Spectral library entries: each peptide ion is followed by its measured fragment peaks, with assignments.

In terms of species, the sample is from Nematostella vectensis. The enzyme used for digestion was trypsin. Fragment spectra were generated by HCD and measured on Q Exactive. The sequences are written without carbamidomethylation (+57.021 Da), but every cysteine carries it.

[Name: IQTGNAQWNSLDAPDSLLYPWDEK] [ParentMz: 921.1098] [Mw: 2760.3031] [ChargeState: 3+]
# Product m/z	Int.	ion
201.123	5	int(SL)
213.087	13	int(PD)
225.123	5	b2-17
229.118	3	int(LD)
242.150	14	b2
258.144	5	y2-18
276.155	6	y2
282.108	19	int(PDS-18)
300.119	15	int(PDS)
301.128	5	int(WN)
360.158	2
367.197	3
385.207	2
391.181	10	y3
395.192	7
399.167	11	int(PWD)
413.206	2	int(PDSL)
430.192	2	int(NSLD)
455.187	3
457.248	2
472.215	2
501.229	2
508.272	2
526.286	2	int(PDSLL)
528.210	8	int(PWDE)
577.260	9	y4
585.297	6	b6
599.252	2
616.272	5
656.301	9	y5-18
674.314	100	y5
681.832	7	y11^2
689.351	6	int(PDSLLY)
695.338	2
696.335	7	b7-17
713.358	10	b7
819.364	5	y6-18
837.378	37	y6
882.418	5	b8-17
899.433	4	b8
950.461	20	y7
996.460	3	b9-17
1013.480	2	b9
1063.531	5
1065.488	2
1082.496	2	b10-18
1100.513	2	b10
1150.578	5	y9
1151.577	5	y9 13C
1190.601	5
1213.594	3	b11
1220.597	6
1221.609	6
1265.600	5	y10
1303.680	2
1328.633	5	b12
1329.615	2
1362.667	23	y11
1365.629	3
1382.637	8	b13-17
1399.644	8
1400.675	6
1434.687	2
1548.722	5	y13
Confidence: almost certain, 99%

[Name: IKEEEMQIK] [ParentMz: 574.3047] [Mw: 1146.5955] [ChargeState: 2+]
# Product m/z	Int.	ion
84.045	12	E-18 immonium
84.081	24	K-17 immonium
86.097	70	L/I immonium
101.071	18	Q immonium
102.055	7	E immonium
104.053	6	M immonium
110.072	12
120.081	14
129.102	100	y1-18
130.086	9	y1-17
133.043	3
136.076	22
147.113	18	y1
148.060	5
157.134	10
173.092	4
175.119	15
185.129	15
185.165	33
199.180	7
201.087	4
213.160	15
227.175	12
235.121	3
242.150	4
242.186	6	b2
249.160	19
256.165	5
260.196	5	y2
275.207	10
302.098	5
341.218	9
357.177	4
362.173	3
371.230	3	b3
405.704	14
458.747	5
459.241	11
472.288	8
504.278	3
517.763	16	y8^2
521.287	19
524.298	4
534.298	4
544.310	13
565.772	4
578.271	4
615.795	7
643.383	7
723.339	32
731.425	4
753.397	4
764.335	11
777.381	5	y6
798.448	4
806.441	12
810.399	12
888.411	4	b7
893.376	5
906.422	16	y7
917.472	6
934.493	10
964.413	9
1035.459	4
Confidence: almost certain, 99%

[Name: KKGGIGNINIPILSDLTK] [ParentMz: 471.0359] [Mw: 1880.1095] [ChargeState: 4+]
# Product m/z	Int.	ion
136.075	9
147.113	10	y1
172.072	6	int(GN)
183.113	6
183.149	55	int(IP-28)
200.139	18	int(NI-28)
211.144	20	int(IP)
228.134	18	int(NI)
230.150	9	y2-18
240.134	6
248.160	31	y2
257.198	5	b2
284.184	7
298.181	16
305.687	6
316.150	22	int(LSD)
319.686	8	b7-17^2
324.228	6	int(IPI)
328.197	8	b7^2
353.716	6
361.245	19	y3
362.226	9
370.743	20
376.229	8	b8-17^2
384.741	13	b8^2
399.190	6
401.240	7
410.736	16
417.198	9	int(SDLT)
419.251	9
424.734	15
429.235	6	int(ILSD)
433.247	20	b9-17^2
441.761	73	b9^2
443.766	26	y8^2
475.792	17
476.275	15	y4
484.309	22
489.792	12	b10-17^2
490.288	17
498.303	66	b10^2
512.277	9
526.286	11	int(PILSD)
546.831	14	b11^2
563.304	53	y5
580.286	6
587.330	27
638.358	12	b7-17
639.371	7	int(PILSDL)
650.359	9
655.388	28	b7
658.377	6	y6-18
666.439	10
676.387	100	y6
694.423	19	b14-18^2
700.416	11
707.386	6
718.423	6
752.411	8
768.469	17	b8
789.470	25	y7
865.499	9
882.517	27	b9
886.523	56	y8
Confidence: almost certain, 99%

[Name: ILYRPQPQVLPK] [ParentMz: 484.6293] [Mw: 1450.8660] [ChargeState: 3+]
# Product m/z	Int.	ion
109.173	2
120.081	2
129.102	22	y1-18
130.086	8	y1-17
136.075	3	Y immonium
147.113	15	y1
155.082	3
159.113	10
175.119	10
183.150	3	int(LP-28)
187.108	6
199.181	64	a2
211.144	3	int(LP)
226.119	13	int(PQ)
226.155	20	y2-18
227.139	2	y2-17
227.176	13	b2
234.124	2
240.171	2
244.165	100	y2
300.574	2
303.145	9
320.171	8	int(YR)
321.670	2
325.186	4	int(PQV)
328.440	2
330.184	2
341.218	2	y6^2
357.250	11	y3
363.231	3
385.701	6
386.729	2
428.253	2
433.254	3	int(LYR)
435.238	14
438.270	4	int(PQVL)
442.243	8
456.318	2	y4
467.300	2
491.778	8
515.316	14
517.289	2
545.286	8	int(YRPQ)
546.280	2
550.284	2
561.340	2
613.356	77	y10^2
622.285	2
658.367	3
661.386	3	y11-17^2
669.897	49	y11^2
681.432	7	y6
725.450	2
743.469	2
770.399	2
771.436	3
782.475	14
841.470	4
869.476	19
906.543	3	y8
954.546	19
982.545	46
1067.636	7	a9
1095.634	19	b9
Confidence: almost certain, 99%